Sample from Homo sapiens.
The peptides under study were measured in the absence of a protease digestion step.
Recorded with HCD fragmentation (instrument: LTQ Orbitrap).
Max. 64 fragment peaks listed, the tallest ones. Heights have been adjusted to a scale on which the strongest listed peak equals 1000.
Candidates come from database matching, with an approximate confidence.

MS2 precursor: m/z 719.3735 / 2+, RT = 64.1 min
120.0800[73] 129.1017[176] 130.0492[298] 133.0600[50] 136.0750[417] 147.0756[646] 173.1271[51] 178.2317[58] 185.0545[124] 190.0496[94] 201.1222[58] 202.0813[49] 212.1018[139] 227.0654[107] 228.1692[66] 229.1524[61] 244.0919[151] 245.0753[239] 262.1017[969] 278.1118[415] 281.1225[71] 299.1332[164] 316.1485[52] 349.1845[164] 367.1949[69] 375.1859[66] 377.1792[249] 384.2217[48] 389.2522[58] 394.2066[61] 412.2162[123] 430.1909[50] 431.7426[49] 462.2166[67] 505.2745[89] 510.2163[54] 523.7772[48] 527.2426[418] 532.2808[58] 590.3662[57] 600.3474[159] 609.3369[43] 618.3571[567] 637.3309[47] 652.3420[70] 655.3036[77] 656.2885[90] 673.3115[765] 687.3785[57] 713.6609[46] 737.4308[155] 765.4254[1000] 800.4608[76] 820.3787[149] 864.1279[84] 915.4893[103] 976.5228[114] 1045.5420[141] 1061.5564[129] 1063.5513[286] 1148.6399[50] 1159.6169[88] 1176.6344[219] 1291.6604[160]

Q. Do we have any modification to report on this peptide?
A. Modifications to report: none.

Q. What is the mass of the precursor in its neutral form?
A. 1436.732 Da; that is (m/z − 1.00728) times 2.

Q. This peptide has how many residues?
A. Peptide length = 13 residues.

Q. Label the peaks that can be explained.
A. y_1 +Q = 147.0756, y_2 +D = 262.1017, y_3 +L = 375.1859, y_4 +S = 462.2166, y_6 +PN = 673.3115, y_7 +F = 820.3787, y_9 +KL = 1061.5564, b_3 +GGY = 278.1118, b_4 +V = 377.1792, b_5 +K = 505.2745, b_6 +L = 618.3571, b_7 +F = 765.4254, b_8 2+ +P = 431.7426, b_9 +N = 976.5228, b_10 +S = 1063.5513, b_10 2+ = 532.2808, b_11 +L = 1176.6344, b_12 +D = 1291.6604, y_1-NH3 = 130.0492, y_2-H2O = 244.0919, y_2-NH3 = 245.0753, y_6-H2O = 655.3036, y_6-NH3 = 656.2885, b_6-H2O = 600.3474, b_10-H2O = 1045.5420, b_11-NH3 = 1159.6169, b_12-H2O 2+ = 637.3309, a_4 = 349.1845, a_6 = 590.3662, a_7 = 737.4308, a_11 = 1148.6399, int. SL-CO = 173.1271, int. SL = 201.1222, int. NS = 202.0813, int. PN = 212.1018, int. VK = 228.1692, int. PNS-H2O = 281.1225, int. PNS = 299.1332, int. SLD = 316.1485, int. KLF = 389.2522, int. PNSL = 412.2162, int. NSLD = 430.1909, int. PNSLD = 527.2426, immonium F = 120.0800, immonium Y = 136.0750

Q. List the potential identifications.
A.
1. GGYVKLFPNSLDQ: 99%